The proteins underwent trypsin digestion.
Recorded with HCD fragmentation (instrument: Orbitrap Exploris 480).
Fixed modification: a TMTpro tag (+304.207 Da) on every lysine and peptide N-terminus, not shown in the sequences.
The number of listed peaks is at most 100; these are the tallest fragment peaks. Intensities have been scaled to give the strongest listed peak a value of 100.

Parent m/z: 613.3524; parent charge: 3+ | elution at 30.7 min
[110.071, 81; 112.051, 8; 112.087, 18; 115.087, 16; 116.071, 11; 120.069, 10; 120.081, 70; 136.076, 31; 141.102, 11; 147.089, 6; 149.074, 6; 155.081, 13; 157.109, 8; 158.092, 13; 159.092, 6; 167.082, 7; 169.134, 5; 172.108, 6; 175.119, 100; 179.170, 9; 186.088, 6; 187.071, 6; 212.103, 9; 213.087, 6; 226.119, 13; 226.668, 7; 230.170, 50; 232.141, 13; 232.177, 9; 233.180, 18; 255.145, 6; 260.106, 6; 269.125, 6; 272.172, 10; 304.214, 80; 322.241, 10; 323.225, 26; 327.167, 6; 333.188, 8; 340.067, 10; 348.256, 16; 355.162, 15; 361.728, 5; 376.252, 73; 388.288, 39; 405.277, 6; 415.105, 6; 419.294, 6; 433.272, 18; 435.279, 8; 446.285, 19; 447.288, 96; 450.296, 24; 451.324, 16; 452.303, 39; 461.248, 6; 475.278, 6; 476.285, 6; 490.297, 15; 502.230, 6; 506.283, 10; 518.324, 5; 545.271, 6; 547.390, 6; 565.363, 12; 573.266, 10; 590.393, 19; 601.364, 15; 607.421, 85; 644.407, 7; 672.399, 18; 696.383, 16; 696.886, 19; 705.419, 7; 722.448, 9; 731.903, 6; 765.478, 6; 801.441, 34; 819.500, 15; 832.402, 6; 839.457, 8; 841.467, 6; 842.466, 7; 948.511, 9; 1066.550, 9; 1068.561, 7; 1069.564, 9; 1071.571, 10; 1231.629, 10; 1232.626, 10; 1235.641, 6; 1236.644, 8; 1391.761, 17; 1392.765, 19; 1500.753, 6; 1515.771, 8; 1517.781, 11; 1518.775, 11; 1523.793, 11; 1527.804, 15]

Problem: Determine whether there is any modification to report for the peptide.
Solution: Yes; deamidation on N10.

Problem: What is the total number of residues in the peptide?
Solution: 12 residues.

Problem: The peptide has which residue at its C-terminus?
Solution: R = arginine.

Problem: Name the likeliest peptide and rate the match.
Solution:
1) AAPGAEFAPN[Deamidated]KR (0.99)

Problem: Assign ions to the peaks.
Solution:
- y1, 175.119
- b2, 447.288
- y2, 607.421
- y2++, 304.214
- b1, 376.252
- Imm-F, 120.081
- b6, 801.441
- y2-NH3, 590.393
- y10++ M+1, 696.886
- y10 M+1, 1392.765
- Imm-R-NH3, 112.087
- b5, 672.399
- y10, 1391.761
- a1, 348.256
- y10++, 696.383
- y4, 819.500
- b4, 601.364
- internal PGAE, 355.162
- internal APG, 226.119
- y1-NH3, 158.092
- internal PG, 155.081
- internal PGAEFA, 573.266
- b10 M+1, 1232.626
- b10, 1231.629
- b7, 948.511
- y3, 722.448
- y1-H2O, 157.109
- y3-NH3, 705.419
- a5, 644.407
- y11++, 731.903
- internal PGAEF, 502.230
- internal PN[Deamidated], 213.087
- a2, 419.294
- y3++, 361.728

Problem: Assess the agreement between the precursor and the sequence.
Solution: The error is +0.6 ppm relative to the theoretical m/z of 613.3521.

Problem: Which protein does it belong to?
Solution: Non-POU domain-containing octamer-binding protein (NONO, Q15233), residues 457 to 468.

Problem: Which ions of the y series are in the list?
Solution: y1, y2, y3, y4, y10 and y11.

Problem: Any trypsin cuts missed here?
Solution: Uncut after K11; total 1.